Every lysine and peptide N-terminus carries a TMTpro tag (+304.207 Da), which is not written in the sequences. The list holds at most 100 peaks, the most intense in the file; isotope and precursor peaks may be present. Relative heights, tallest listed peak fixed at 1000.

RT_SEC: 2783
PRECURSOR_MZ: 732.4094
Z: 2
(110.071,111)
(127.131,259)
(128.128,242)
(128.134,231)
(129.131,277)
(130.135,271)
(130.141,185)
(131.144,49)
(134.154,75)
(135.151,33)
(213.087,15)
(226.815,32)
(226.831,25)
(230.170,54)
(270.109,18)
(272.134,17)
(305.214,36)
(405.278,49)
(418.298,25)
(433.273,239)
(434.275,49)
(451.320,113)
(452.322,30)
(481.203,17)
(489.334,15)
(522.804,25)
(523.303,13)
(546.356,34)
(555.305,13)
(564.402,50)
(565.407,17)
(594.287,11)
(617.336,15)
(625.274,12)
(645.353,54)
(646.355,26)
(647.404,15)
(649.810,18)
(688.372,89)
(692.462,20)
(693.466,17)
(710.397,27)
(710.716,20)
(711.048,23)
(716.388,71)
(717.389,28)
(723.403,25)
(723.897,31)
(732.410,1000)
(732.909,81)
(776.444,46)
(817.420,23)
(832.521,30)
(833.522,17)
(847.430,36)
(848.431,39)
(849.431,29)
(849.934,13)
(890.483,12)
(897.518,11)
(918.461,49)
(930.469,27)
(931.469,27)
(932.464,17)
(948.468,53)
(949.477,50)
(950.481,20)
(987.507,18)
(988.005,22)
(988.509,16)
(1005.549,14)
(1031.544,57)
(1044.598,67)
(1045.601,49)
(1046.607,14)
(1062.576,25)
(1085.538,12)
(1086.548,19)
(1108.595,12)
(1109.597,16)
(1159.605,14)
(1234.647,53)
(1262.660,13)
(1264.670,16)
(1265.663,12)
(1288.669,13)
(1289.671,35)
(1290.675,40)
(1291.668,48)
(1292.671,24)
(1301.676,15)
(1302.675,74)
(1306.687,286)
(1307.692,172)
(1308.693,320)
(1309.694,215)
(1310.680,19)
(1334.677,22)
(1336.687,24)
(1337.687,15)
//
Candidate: QLTEAGTGLNR
Probability correct: 99%
Modified residues: only the fixed ones; Chemical formula: C55[13C]7H107N17[15N]2O21; Calculated mass: 1462.8064 Da; Precursor mass error: -1.5 ppm; Matched intensity: 54%; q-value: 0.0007; Stretches of unproven order: G6-T7, L9-R11
Assignments: 127.131 tag reporter, 128.128 tag reporter, 128.134 tag reporter, 129.131 tag reporter, 130.135 tag reporter, 130.141 tag reporter, 131.144 tag reporter, 134.154 tag reporter, 135.151 tag reporter, 272.134 y(2)-NH3, 305.214 cleaved tag, 405.278 a(1), 433.273 b(1), 434.275 b(1) iso1, 546.356 b(2), 617.336 y(6), 647.404 b(3), 688.372 y(7), 723.403 p-H2O 2+, 723.897 p-NH3 2+, 732.410 p 2+, 732.909 p 2+ iso1, 776.444 b(4), 817.420 y(8), 918.461 y(9), 1005.549 b(7), 1031.544 y(10), 1062.576 b(8)
Another precursor seems to contribute: QPDAMTHPDGM[Oxidation]QIK [z=3] - 451.320 y(1), 564.402 y(2), 645.353 b(3), 692.462 y(3), 716.388 b(4), 847.430 b(5), 1085.538 b(7), 1108.595 y(7)

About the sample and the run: The peptides result from digestion with trypsin. Mass spectrometer: Orbitrap Fusion Lumos.